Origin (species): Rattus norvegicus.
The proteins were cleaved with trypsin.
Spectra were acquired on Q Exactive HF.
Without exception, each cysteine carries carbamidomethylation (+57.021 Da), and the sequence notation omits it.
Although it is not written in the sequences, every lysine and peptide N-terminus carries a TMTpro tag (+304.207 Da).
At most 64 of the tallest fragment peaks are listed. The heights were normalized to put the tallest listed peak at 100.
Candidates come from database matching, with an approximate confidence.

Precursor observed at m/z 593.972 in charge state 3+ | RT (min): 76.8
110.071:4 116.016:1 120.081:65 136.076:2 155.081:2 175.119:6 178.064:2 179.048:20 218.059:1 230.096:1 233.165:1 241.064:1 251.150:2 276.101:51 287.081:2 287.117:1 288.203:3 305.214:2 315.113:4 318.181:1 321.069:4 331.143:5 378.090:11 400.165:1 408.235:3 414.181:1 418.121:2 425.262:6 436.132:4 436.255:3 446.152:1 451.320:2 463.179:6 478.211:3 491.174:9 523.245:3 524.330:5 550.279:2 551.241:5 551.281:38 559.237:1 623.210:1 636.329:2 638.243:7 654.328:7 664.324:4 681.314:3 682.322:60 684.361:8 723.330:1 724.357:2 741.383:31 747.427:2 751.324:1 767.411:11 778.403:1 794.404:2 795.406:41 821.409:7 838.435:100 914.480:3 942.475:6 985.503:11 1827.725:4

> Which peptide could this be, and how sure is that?
1) MDMLFPGCVHLR: 0.99

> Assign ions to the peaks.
[(110.07, "Imm-H"), (120.08, "Imm-F"), (155.08, "PG internal"), (175.12, "y1"), (218.06, "GC internal"), (251.15, "HL internal"), (288.20, "y2"), (305.21, "tag ion"), (315.11, "PGC internal"), (408.24, "y3-NH3"), (414.18, "PGCV internal"), (425.26, "y3"), (436.26, "b1"), (524.33, "y4"), (551.24, "PGCVH internal"), (551.28, "b2"), (654.33, "a3"), (664.32, "PGCVHL internal"), (682.32, "b3"), (684.36, "y5"), (724.36, "y6-NH3"), (741.38, "y6"), (767.41, "a4"), (795.41, "b4"), (821.41, "y7-NH3"), (838.44, "y7"), (914.48, "a5"), (942.48, "b5"), (985.50, "y8")]

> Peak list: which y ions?
y1, y2, y3, y4, y5, y6, y7 and y8.

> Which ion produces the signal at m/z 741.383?
What appears at m/z 741.383 is y6, namely the last 6 residues (GCVHLR), charge 1+.